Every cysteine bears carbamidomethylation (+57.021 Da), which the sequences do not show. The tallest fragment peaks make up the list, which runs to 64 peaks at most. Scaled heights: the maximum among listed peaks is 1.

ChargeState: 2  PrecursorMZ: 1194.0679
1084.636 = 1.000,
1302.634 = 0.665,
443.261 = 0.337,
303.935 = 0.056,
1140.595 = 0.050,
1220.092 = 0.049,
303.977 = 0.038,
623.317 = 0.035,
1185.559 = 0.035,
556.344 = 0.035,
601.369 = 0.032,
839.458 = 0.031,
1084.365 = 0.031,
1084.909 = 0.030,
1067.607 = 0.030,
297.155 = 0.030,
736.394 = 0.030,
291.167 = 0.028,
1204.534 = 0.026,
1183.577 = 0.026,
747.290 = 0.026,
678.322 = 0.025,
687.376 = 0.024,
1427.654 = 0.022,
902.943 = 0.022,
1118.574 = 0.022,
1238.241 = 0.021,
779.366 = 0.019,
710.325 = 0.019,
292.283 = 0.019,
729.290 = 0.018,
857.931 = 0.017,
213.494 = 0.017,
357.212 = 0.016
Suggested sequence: GLTVHDLSHEDAGLYTCQVGSK - high, 90%
PTMs: only the fixed ones
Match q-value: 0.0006
Species: Mus musculus
Observed mass: 2386.121 Da
What each peak is:
1084.636 = 1.000 = unknown,
1302.634 = 0.665 = unknown,
443.261 = 0.337 = unknown,
303.935 = 0.056 = unknown,
1140.595 = 0.050 = unknown,
1220.092 = 0.049 = unknown,
303.977 = 0.038 = unknown,
623.317 = 0.035 = b6,
1185.559 = 0.035 = parent-NH3++,
556.344 = 0.035 = unknown,
601.369 = 0.032 = unknown,
839.458 = 0.031 = unknown,
1084.365 = 0.031 = unknown,
1084.909 = 0.030 = unknown,
1067.607 = 0.030 = unknown,
297.155 = 0.030 = unknown,
736.394 = 0.030 = b7,
291.167 = 0.028 = y3,
1204.534 = 0.026 = unknown,
1183.577 = 0.026 = y11,
747.290 = 0.026 = unknown,
678.322 = 0.025 = y6,
687.376 = 0.024 = unknown,
1427.654 = 0.022 = y13,
902.943 = 0.022 = unknown,
1118.574 = 0.022 = unknown,
1238.241 = 0.021 = unknown,
779.366 = 0.019 = y7,
710.325 = 0.019 = unknown,
292.283 = 0.019 = unknown,
729.290 = 0.018 = unknown,
857.931 = 0.017 = unknown,
213.494 = 0.017 = unknown,
357.212 = 0.016 = unknown

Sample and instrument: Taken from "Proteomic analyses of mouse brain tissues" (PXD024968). The sample was obtained from Mus musculus. The digest was prepared with trypsin. Measured on Q Exactive HF (HCD).